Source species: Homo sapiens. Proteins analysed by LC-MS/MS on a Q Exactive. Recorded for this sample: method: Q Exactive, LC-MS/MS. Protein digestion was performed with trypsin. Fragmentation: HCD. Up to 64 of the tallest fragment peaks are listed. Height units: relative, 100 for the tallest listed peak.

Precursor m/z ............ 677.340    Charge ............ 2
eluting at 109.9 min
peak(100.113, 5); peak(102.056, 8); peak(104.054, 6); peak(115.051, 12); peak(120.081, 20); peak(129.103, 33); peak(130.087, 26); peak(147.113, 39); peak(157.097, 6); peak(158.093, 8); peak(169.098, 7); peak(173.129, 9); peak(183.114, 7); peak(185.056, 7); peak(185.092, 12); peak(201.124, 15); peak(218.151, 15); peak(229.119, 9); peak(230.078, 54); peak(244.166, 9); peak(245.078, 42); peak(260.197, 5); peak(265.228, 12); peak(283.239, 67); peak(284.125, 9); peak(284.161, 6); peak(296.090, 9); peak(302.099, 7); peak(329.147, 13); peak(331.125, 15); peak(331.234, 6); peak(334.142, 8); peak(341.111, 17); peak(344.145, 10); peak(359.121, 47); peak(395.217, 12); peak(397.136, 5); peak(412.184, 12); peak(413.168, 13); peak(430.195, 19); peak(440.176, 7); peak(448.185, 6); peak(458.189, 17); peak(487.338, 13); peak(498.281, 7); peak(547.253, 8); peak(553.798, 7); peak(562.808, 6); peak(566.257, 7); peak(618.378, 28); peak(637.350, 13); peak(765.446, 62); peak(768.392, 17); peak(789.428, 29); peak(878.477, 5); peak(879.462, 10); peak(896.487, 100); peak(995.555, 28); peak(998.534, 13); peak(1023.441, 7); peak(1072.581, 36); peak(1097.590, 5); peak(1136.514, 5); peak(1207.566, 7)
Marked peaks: {"102.056": "immonium E", "104.054": "immonium M", "115.051": "b2", "120.081": "immonium F", "129.103": "y1-H2O", "130.087": "y1-NH3", "147.113": "y1", "201.124": "y2-NH3", "218.151": "y2", "229.119": "int(EV)", "230.078": "b3", "245.078": "int(DE)", "302.099": "int(GDE)", "331.125": "a4", "331.234": "y3", "341.111": "b4-H2O", "344.145": "int(DEV)", "359.121": "b4", "430.195": "a5", "440.176": "b5-H2O", "458.189": "b5", "487.338": "y4", "498.281": "y8++", "553.798": "y9-H2O++", "562.808": "y9++", "566.257": "int(MFMR)", "618.378": "y5", "765.446": "y6", "879.462": "y7-NH3", "896.487": "y7", "995.555": "y8", "1023.441": "b9", "1207.566": "b11"}
Possible peptides:
1) GGDEVMFMRIAK 0.99
PTMs: none | Molecular formula: C58H96N16O17S2 | Monoisotopic mass: 1352.6581 Da | Bonds covered: 10 of 11 | Protein: Translocation protein SEC63 homolog (SEC63, Q9UGP8) | Organism: Homo sapiens | Neutral mass: 1352.665 Da